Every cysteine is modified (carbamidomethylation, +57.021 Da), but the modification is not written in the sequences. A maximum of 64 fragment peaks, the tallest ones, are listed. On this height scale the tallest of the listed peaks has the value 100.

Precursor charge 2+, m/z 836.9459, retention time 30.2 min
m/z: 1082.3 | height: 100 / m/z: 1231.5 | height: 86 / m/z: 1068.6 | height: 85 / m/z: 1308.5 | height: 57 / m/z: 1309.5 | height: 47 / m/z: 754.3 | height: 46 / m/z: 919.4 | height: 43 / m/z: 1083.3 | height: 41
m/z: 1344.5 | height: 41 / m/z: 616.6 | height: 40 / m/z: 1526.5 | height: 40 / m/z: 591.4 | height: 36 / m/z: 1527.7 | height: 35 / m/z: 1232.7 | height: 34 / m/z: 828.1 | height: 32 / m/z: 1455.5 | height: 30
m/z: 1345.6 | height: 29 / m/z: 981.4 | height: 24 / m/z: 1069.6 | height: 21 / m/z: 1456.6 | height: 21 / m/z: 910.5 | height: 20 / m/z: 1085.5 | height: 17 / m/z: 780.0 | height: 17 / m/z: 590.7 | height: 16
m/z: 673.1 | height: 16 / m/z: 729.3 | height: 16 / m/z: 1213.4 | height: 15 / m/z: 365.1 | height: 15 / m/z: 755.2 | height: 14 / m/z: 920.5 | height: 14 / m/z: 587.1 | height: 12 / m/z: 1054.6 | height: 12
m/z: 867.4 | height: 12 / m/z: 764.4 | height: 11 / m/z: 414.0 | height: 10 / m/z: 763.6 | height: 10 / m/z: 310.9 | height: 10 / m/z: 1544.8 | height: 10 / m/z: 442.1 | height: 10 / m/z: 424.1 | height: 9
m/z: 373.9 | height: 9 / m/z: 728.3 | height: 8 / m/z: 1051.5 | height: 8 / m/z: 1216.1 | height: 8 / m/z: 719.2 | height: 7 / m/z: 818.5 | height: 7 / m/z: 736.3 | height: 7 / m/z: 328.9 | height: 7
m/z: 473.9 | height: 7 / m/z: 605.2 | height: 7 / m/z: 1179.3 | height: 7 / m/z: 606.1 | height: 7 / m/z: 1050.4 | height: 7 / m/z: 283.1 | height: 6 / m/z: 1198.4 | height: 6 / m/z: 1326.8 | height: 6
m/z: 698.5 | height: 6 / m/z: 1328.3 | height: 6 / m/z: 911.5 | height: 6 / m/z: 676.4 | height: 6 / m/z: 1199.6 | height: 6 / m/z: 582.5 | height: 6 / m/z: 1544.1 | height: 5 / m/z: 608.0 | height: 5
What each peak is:
365.1	y3
591.4	y5
754.3	y6
910.5	y7
981.4	y8
1068.6	y9
1231.5	y10
616.6	y10++
1344.5	y11
673.1	y11++
729.3	y12++
780.0	y13++
328.9	b4
442.1	b5
605.2	b6
919.4	b9
1082.3	b10
1179.3	b11
1308.5	b12
1455.5	b13
728.3	b13++
1526.5	b14
736.3	y6-H2O
1050.4	y9-H2O
1051.5	y9-NH3
1213.4	y10-H2O
310.9	b4-H2O
424.1	b5-H2O
587.1	b6-H2O
414.0	a5
828.1	parent-H2O++
755.2	y6 M+1
911.5	y7 M+1
920.5	b9 M+1
1069.6	y9 M+1
1083.3	b10 M+1
1309.5	b12 M+1
1345.6	y11 M+1
1456.6	b13 M+1
1527.7	b14 M+1
Sequence: GGTILYSARYPEFAK (confidence 0.99)
Intensity explained: 83%
Bonds covered: 13 of 14
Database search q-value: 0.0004
Species: Trichococcus patagoniensis
Observed mass: 1671.877 Da
Residues whose order the peaks leave open: none

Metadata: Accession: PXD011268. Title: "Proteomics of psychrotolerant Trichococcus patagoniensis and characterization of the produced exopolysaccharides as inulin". Organism: Trichococcus patagoniensis. Conditions of this sample: strain: DSM 18806T; material: cells; treatment: growth at 0 °C; extract: French press lysate, in-gel tryptic digest; fraction: gel slice c. Peptides were generated by digestion with trypsin. Tandem mass spectra were obtained on LTQ Orbitrap by means of CID fragmentation. Expect fragment mass errors of up to 0.5 m/z.